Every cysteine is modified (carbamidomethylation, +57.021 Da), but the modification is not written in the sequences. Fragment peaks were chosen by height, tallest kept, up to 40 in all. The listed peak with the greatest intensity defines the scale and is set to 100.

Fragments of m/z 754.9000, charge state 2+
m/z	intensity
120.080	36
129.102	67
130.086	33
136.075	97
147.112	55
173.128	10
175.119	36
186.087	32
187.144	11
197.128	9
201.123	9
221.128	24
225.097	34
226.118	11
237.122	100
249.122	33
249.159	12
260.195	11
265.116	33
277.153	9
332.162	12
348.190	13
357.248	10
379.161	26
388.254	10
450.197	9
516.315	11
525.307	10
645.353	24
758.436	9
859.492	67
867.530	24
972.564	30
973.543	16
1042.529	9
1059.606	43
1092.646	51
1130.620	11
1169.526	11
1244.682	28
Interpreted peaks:
y1 +K 147.112
y2 +L 260.195
y3 +Q 388.254
y4 +Q 516.315
y5 +Q(deam) 645.353
y6 +L 758.436
y7 +T 859.492
y8 +I 972.564
y9 +S 1059.606
y10 +A 1130.620
y11 +N 1244.682
b2 +TY 265.116
b3 +N 379.161
b4 +A 450.197
y1-H2O 129.102
y1-NH3 130.086
a2 237.122
int(SI-CO) 173.128
int(NA) 186.087
int(SI) 201.123
imm. Y 136.075
Leading candidate: TYNASITLQ(deam)QQLK - highly likely, 90%; TYNASITLQQ(deam)QLK - less likely, 5%
Mass error: -1.8 ppm
Share of listed intensity explained: 66%
Protein: DNA topoisomerase 1 (TOP1, P11387)
Protein positions: 591-603
Observed mass: 1507.785 Da

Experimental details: Source organism: Homo sapiens. Conditions of this sample: run type: fraction series; strain: HEK293; material: cells; dose: 1 mg peptide; fraction: 06. Digestion enzyme: trypsin. Peptide fragmentation: HCD.